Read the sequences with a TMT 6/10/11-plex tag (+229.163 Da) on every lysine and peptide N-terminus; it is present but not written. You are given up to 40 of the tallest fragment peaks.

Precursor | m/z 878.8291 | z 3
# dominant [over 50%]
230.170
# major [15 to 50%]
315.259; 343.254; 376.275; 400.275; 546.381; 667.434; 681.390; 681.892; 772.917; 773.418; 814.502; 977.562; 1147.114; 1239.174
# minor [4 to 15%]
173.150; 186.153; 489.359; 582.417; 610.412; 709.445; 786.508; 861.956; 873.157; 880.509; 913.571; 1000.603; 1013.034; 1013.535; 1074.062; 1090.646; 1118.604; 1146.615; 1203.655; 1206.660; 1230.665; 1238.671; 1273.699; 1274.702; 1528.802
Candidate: LGPLGFVSTGDRDLPGNYGLK (confidence 99%)
Modified residues: only the fixed ones
Molecular formula: C114[13C]8H194N28[15N]2O34
Calculated monoisotopic mass: 2633.4583 Da
Explained intensity: 82%
Backbone bonds with an ion: 15 of 20
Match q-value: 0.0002
Identified fragments:
ion	m/z
intact tag	230.170
a1	315.259
b1	343.254
y1	376.275
b2	400.275
y2	489.359
y3	546.381
a4	582.417
b4	610.412
b5	667.434
y10 2+	681.390
y10 2+ M+1	681.892
y4	709.445
b13 2+	772.917
b13 2+ M+1	773.418
a6	786.508
b6	814.502
precursor-NH3 3+	873.157
y6	880.509
b7	913.571
y7	977.562
b8	1000.603
y17 2+	1013.034
y17 2+ M+1	1013.535
y8	1090.646
y20 2+	1146.615
b11	1273.699
b11 M+1	1274.702

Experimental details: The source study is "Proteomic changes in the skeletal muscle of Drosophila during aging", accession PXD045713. The sample analysed here came from Drosophila melanogaster. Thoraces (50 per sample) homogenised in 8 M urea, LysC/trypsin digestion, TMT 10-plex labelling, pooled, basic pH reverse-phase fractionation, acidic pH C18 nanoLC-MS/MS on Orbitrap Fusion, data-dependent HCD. Experimental condition: run type: fraction series; strain: w1118; material: thorax (skeletal muscle), male; mixed conditions: age 1 week and 8 weeks; fraction: 12. The protease here was trypsin. Setup: Orbitrap Fusion, HCD.